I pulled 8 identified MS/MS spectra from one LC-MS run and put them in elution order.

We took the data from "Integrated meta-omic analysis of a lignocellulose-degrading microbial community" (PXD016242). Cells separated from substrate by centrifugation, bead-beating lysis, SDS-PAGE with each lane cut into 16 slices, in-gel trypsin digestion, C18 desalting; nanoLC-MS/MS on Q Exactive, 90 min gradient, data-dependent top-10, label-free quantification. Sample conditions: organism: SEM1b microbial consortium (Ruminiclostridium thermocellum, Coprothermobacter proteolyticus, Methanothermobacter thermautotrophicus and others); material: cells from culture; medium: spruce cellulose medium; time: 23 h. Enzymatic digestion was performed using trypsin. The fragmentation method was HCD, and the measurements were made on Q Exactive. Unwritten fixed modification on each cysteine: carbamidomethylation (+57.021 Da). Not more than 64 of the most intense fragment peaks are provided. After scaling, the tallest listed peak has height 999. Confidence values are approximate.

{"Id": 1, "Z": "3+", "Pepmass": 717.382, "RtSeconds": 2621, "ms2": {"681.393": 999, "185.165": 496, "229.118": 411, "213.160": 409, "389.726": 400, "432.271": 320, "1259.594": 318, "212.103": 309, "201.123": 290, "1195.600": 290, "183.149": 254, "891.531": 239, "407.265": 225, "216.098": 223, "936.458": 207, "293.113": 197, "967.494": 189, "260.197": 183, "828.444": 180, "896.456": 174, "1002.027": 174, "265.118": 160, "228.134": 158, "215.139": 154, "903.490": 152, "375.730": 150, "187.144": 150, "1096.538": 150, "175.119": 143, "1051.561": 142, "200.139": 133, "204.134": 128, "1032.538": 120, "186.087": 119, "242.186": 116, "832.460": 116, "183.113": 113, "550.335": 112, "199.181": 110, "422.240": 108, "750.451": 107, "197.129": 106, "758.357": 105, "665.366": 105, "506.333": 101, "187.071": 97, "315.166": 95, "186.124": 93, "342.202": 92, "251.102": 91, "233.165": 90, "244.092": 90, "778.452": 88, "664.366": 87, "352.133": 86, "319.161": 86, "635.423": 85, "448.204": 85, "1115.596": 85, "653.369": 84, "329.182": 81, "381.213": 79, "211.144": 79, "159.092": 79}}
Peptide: IDLKPNPIYEANEM(+15.99)VFLK (secure, 99%)
Ions assigned: 260.197 y2 +LK; 407.265 y3 +F; 204.134 y3++; 506.333 y4 +V; 653.369 y5 +M(+15.99); 896.456 y7 +NE; 967.494 y8 +A; 1096.538 y9 +E; 1259.594 y10 +Y; 229.118 b2 +ID; 342.202 b3 +L; 681.393 b6 +KPN; 778.452 b7 +P; 389.726 b7++; 891.531 b8 +I; 242.186 y2-H2O; 832.460 y7-CH4SO; 903.490 y8-CH4SO; 1032.538 y9-CH4SO; 1195.600 y10-CH4SO; 664.366 b6-NH3; 381.213 b7-NH3++; 201.123 a2; 750.451 a7; 422.240 int PNPI

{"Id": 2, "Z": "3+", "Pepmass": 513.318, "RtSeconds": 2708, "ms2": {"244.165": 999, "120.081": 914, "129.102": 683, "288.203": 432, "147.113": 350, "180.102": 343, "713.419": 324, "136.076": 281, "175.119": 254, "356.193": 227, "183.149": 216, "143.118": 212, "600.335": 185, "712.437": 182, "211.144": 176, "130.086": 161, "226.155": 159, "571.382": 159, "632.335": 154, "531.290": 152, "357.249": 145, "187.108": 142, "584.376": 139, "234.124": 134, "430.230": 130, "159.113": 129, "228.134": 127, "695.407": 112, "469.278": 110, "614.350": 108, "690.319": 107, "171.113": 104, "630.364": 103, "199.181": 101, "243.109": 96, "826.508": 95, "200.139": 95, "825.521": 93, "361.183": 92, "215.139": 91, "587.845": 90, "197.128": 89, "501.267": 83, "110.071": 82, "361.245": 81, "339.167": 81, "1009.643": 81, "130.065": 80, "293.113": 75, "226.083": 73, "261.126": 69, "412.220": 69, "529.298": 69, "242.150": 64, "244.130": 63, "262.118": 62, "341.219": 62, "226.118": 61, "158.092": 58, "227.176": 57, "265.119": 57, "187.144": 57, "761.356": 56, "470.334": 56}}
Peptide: VSDKVALLQNLLPK (secure, 99%)
Ions assigned: 147.113 y1 +K; 244.165 y2 +P; 357.249 y3 +L; 470.334 y4 +L; 584.376 y5 +N; 712.437 y6 +Q; 825.521 y7 +L; 1009.643 y9 +AL; 187.108 b2 +VS; 430.230 b4 +DK; 529.298 b5 +V; 600.335 b6 +A; 713.419 b7 +L; 826.508 b8 +L; 129.102 y1-H2O; 130.086 y1-NH3; 226.155 y2-H2O; 412.220 b4-H2O; 695.407 b7-H2O; 159.113 a2; 341.219 int NLL; 356.193 int LQN; 469.278 int LLQN

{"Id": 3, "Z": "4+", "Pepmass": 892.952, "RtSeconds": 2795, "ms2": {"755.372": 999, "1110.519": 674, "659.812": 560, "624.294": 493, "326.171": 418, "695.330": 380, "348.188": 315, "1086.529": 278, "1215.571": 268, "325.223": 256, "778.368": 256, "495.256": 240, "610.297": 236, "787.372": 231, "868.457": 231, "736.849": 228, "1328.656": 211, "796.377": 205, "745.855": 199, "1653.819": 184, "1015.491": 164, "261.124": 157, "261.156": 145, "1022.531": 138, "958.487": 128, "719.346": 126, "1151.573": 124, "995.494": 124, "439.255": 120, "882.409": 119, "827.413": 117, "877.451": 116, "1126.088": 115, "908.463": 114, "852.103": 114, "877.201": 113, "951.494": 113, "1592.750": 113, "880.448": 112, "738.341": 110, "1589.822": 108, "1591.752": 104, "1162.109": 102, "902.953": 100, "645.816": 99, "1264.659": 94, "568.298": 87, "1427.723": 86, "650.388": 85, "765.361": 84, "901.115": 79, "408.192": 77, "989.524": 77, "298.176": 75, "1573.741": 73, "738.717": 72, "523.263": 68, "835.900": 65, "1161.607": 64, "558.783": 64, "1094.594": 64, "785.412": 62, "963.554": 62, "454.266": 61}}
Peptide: SDNRFVYLDHAATTPVKPEVLEAM(+15.99)LPYFSNK (secure, 99%)
Ions assigned: 261.156 y2 +NK; 348.188 y3 +S; 495.256 y4 +F; 755.372 y6 +PY; 868.457 y7 +L; 1015.491 y8 +M(+15.99); 1086.529 y9 +A; 1215.571 y10 +E; 1328.656 y11 +L; 1427.723 y12 +V; 1653.819 y14 +PE; 827.413 y14++; 989.524 y17++ +PVK; 1126.088 y20++ +ATT; 1161.607 y21++ +A; 719.346 b6; 882.409 b7 +Y; 995.494 b8 +L; 1110.519 b9 +D; 624.294 b10++ +H; 659.812 b11++ +A; 695.330 b12++ +A; 745.855 b13++ +T; 1591.752 b14 +T; 796.377 b14++; 958.487 b17++ +PVK; 785.412 b21+++; 852.103 b23+++ +EA; 901.115 b24+++ +M(+15.99); 738.341 y6-NH3; 951.494 y8-CH4SO; 1022.531 y9-CH4SO; 1151.573 y10-CH4SO; 1264.659 y11-CH4SO; 1589.822 y14-CH4SO; 736.849 b13-H2O++; 1573.741 b14-H2O; 787.372 b14-H2O++; 835.900 b15-H2O++; 261.124 int PY; 298.176 int TPV; 325.223 int PVK; 326.171 int PEV; 408.192 int PYF; 439.255 int PEVL; 454.266 int VKPE; 568.298 int PEVLE; 650.388 int PVKPEV; 1162.109 y21++ isotope; 1592.750 b14 isotope

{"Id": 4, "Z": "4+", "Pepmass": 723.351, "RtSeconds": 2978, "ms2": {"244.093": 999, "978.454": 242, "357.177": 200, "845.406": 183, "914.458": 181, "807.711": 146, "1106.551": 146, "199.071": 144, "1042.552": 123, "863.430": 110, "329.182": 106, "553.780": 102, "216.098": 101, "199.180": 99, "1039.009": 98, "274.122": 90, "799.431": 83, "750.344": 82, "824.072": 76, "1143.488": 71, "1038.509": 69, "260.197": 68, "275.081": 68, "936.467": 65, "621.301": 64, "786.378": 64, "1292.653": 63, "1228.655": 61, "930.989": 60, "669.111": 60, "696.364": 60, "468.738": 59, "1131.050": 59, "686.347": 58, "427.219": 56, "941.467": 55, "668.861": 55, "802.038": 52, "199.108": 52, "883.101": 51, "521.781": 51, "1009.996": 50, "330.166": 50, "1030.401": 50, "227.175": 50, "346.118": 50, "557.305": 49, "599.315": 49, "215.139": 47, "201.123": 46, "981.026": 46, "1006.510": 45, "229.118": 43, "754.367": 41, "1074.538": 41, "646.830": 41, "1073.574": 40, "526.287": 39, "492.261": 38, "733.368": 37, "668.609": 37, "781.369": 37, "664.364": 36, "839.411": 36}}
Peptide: DGAILCNAGHFDVEVSVKDLEEM(+15.99)AVR (secure, 99%)
Ions assigned: 492.261 y4; 621.301 y5 +E; 750.344 y6 +E; 863.430 y7 +L; 978.454 y8 +D; 1106.551 y9 +K; 553.780 y9++; 1292.653 y11 +SV; 646.830 y11++; 696.364 y12++ +V; 941.467 y16++; 1009.996 y17++ +H; 1038.509 y18++ +G; 1131.050 y20++ +NA; 754.367 y20+++; 807.711 y21+++ +C; 845.406 y22+++ +L; 883.101 y23+++ +I; 244.093 b3 +DGA; 357.177 b4 +I; 557.305 y5-CH4SO; 686.347 y6-CH4SO; 799.431 y7-CH4SO; 914.458 y8-CH4SO; 1042.552 y9-CH4SO; 521.781 y9-CH4SO++; 1228.655 y11-CH4SO; 664.364 y12-CH4SO++; 1006.510 y18-CH4SO++; 216.098 a3; 329.182 a4; 199.180 int IL-CO; 201.123 int VE-CO; 227.175 int IL; 229.118 int VE; 274.122 int LC; 275.081 int CN; 346.118 int CNA; 1039.009 y18++ isotope

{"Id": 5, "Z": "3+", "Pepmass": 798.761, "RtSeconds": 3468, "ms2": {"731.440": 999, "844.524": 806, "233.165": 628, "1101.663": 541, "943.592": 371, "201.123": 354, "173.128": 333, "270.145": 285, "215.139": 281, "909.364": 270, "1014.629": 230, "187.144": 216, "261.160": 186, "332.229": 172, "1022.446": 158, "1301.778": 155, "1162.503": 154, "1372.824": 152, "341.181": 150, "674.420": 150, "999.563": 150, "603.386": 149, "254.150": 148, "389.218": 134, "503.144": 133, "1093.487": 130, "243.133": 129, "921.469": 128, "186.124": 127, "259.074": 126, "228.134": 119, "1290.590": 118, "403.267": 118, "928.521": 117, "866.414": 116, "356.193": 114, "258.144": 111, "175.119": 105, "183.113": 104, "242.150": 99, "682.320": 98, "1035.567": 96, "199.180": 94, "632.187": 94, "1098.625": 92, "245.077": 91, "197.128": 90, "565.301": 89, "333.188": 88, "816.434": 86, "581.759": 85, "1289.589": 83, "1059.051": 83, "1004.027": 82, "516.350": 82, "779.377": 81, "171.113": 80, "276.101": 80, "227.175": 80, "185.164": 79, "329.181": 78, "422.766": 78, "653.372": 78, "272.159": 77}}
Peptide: FIQM(+15.99)EDEIASVSAIIGASLAGKK (secure, 99%)
Ions assigned: 332.229 y3 +GKK; 403.267 y4 +A; 516.350 y5 +L; 603.386 y6 +S; 674.420 y7 +A; 731.440 y8 +G; 844.524 y9 +I; 422.766 y9++; 1301.778 y14; 1372.824 y15 +A; 261.160 b2 +FI; 389.218 b3 +Q; 909.364 b7; 1022.446 b8 +I; 1093.487 b9 +A; 1059.051 y21-NH3++; 1162.503 b10-H2O; 233.165 a2; 171.113 int IG; 173.128 int SL-CO; 183.113 int SL-H2O; 186.124 int GK; 199.180 int II-CO; 201.123 int SL; 215.139 int EI-CO; 227.175 int II; 242.150 int IQ; 243.133 int EI; 245.077 int ED; 254.150 int IAS-H2O; 258.144 int ASV; 272.159 int IAS; 276.101 int QM(+15.99); 329.181 int IGAS

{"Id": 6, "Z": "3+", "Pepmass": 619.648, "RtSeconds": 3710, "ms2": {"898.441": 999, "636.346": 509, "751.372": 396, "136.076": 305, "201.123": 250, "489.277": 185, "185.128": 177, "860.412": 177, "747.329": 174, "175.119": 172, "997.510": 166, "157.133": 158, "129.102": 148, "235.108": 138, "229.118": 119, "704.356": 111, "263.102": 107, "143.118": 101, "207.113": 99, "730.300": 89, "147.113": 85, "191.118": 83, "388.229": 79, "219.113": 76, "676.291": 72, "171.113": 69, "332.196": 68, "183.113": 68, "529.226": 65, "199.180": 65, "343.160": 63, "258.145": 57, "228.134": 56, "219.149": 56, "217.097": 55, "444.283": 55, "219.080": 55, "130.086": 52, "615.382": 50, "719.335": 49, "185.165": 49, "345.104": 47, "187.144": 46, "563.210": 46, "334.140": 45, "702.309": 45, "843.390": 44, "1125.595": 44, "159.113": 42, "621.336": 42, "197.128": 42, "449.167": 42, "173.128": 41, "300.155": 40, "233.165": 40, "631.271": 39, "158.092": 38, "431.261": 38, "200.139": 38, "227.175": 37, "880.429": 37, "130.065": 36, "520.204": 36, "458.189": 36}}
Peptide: IAFADDNLVFDFTNVR (secure, 99%)
Ions assigned: 175.119 y1 +R; 388.229 y3 +NV; 489.277 y4 +T; 636.346 y5 +F; 751.372 y6 +D; 898.441 y7 +F; 997.510 y8 +V; 185.128 b2 +IA; 332.196 b3 +F; 747.329 b7; 860.412 b8 +L; 158.092 y1-NH3; 880.429 y7-H2O; 719.335 y12-NH3++; 730.300 b7-NH3; 843.390 b8-NH3; 157.133 a2; 191.118 int AF-CO; 200.139 int NL-CO; 219.113 int AF; 228.134 int NL; 235.108 int FD-CO; 263.102 int FD; 334.140 int FAD; 343.160 int DNL; 345.104 int DDN; 449.167 int FADD; 458.189 int DDNL

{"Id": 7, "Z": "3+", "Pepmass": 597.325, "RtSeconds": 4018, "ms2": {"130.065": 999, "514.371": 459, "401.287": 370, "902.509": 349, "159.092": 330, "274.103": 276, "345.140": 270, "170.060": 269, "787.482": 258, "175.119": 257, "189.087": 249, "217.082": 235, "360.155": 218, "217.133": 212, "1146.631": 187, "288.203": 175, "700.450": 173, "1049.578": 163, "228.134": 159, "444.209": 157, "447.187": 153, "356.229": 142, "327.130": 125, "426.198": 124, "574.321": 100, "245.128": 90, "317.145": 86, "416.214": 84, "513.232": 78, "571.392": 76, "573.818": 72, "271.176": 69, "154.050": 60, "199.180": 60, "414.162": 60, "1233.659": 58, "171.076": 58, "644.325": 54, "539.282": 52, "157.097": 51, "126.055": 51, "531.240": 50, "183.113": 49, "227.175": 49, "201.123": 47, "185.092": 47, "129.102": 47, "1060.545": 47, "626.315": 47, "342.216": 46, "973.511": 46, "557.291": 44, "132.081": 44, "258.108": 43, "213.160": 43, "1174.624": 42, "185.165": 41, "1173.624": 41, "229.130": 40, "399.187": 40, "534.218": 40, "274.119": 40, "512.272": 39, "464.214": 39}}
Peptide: SEGAVLSPFDSWLILR (secure, 99%)
Ions assigned: 175.119 y1 +R; 288.203 y2 +L; 401.287 y3 +I; 514.371 y4 +L; 700.450 y5 +W; 787.482 y6 +S; 902.509 y7 +D; 1049.578 y8 +F; 1146.631 y9 +P; 573.818 y9++; 1233.659 y10 +S; 217.082 b2 +SE; 274.103 b3 +G; 345.140 b4 +A; 444.209 b5 +V; 557.291 b6 +L; 644.325 b7 +S; 271.176 y2-NH3; 342.216 y5-NH3++; 327.130 b4-H2O; 426.198 b5-H2O; 539.282 b6-H2O; 626.315 b7-H2O; 189.087 a2; 317.145 a4; 416.214 a5; 157.097 int SP-CO; 183.113 int LS-H2O; 185.092 int SP; 185.165 int VL-CO; 199.180 int LI-CO; 201.123 int LS; 213.160 int VL; 217.133 int PF-CO; 227.175 int LI; 228.134 int GAV; 245.128 int PF; 258.108 int EGA; 274.119 int SW; 360.155 int PFD; 447.187 int SPFD; 159.092 imm. W; 574.321 y9++ isotope

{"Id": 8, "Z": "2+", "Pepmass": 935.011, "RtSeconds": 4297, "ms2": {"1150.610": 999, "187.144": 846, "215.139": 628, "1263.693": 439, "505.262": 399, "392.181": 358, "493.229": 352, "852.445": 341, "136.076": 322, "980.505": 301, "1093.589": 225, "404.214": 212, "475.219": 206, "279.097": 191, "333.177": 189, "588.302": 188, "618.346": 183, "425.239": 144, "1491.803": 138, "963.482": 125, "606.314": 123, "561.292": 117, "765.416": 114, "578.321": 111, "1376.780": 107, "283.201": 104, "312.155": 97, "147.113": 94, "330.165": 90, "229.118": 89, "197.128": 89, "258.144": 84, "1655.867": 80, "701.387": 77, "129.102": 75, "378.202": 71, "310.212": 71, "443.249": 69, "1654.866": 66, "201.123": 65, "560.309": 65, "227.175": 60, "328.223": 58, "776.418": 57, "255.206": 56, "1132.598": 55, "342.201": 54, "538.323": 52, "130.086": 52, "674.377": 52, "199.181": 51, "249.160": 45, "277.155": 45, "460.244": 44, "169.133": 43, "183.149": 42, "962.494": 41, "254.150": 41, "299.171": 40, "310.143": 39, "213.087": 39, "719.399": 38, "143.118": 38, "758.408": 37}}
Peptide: TLYDLLGLQSFLTAGEK (secure, 99%)
Ions assigned: 147.113 y1 +K; 333.177 y3 +GE; 404.214 y4 +A; 505.262 y5 +T; 618.346 y6 +L; 765.416 y7 +F; 852.445 y8 +S; 980.505 y9 +Q; 1093.589 y10 +L; 1150.610 y11 +G; 1263.693 y12 +L; 1376.780 y13 +L; 1491.803 y14 +D; 1654.866 y15 +Y; 215.139 b2 +TL; 378.202 b3 +Y; 493.229 b4 +D; 606.314 b5 +L; 719.399 b6 +L; 776.418 b7 +G; 129.102 y1-H2O; 130.086 y1-NH3; 258.144 y2-H2O; 962.494 y9-H2O; 963.482 y9-NH3; 1132.598 y11-H2O; 197.128 b2-H2O; 475.219 b4-H2O; 588.302 b5-H2O; 701.387 b6-H2O; 758.408 b7-H2O; 187.144 a2; 578.321 a5; 199.181 int LL-CO; 201.123 int DL-CO; 227.175 int LL; 229.118 int DL; 249.160 int LY-CO; 277.155 int LY; 279.097 int YD; 299.171 int GLQ; 342.201 int DLL; 392.181 int LYD; 136.076 imm. Y; 1655.867 y15 isotope